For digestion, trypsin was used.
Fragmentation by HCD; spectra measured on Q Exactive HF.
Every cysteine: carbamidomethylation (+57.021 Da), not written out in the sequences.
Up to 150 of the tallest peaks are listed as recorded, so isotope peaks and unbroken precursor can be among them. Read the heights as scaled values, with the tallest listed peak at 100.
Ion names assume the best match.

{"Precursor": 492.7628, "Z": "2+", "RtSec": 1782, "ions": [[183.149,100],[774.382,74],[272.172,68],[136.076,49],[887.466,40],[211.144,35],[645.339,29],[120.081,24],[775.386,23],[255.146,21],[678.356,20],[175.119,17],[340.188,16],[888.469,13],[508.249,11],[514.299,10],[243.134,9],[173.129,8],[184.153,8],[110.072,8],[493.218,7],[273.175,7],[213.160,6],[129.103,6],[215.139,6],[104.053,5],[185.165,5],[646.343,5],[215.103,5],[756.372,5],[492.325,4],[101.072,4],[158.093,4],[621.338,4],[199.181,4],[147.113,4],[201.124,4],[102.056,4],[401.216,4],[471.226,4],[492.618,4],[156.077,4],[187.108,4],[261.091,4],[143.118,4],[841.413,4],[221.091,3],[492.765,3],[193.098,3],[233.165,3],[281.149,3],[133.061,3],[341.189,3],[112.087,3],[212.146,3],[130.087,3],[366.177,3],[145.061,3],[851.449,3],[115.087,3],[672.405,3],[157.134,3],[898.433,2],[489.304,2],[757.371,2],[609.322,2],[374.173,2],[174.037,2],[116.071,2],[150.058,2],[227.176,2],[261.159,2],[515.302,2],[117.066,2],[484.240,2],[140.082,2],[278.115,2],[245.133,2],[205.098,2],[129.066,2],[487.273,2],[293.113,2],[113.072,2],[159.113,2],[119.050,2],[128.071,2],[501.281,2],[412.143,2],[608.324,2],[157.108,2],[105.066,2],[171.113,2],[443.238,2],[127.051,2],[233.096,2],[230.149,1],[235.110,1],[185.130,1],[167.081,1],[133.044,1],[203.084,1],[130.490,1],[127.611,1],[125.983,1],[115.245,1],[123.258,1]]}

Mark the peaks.
- 175.12: y1 +R
- 272.17: y2 +P
- 401.22: y3 +E
- 514.30: y4 +I
- 645.34: y5 +M
- 774.38: y6 +E
- 887.47: y7 +L
- 211.14: b2 +PL
- 340.19: b3 +E
- 471.23: b4 +M
- 157.11: y1-18
- 158.09: y1-17
- 255.15: y2-17
- 756.37: y6-18
- 183.15: a2
- 492.77: prec^2
- 215.14: LE-28 internal
- 233.10: EM-28 internal
- 243.13: LE internal
- 245.13: MI internal
- 261.09: EM internal
- 374.17: LEM internal
- 102.06: imm E
- 104.05: imm M
- 112.09: imm R-17
- 184.15: a2 13C
- 212.15: b2 13C
- 273.18: y2 13C
- 341.19: b3 13C
- 515.30: y4 13C
- 646.34: y5 13C
- 757.37: y6-18 13C
- 775.39: y6 13C
- 888.47: y7 13C

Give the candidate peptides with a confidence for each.
PLEMIEPR
Match confidence: 99%

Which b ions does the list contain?
b2, b3 and b4.

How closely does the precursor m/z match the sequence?
Error 0.0 ppm vs. calculated m/z 492.7628.

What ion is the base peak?
The identity of the m/z 183.149 peak is a2: the first 2 residues (PL), charge 1+, minus CO.

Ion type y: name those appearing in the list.
y1, y2, y3, y4, y5, y6 and y7.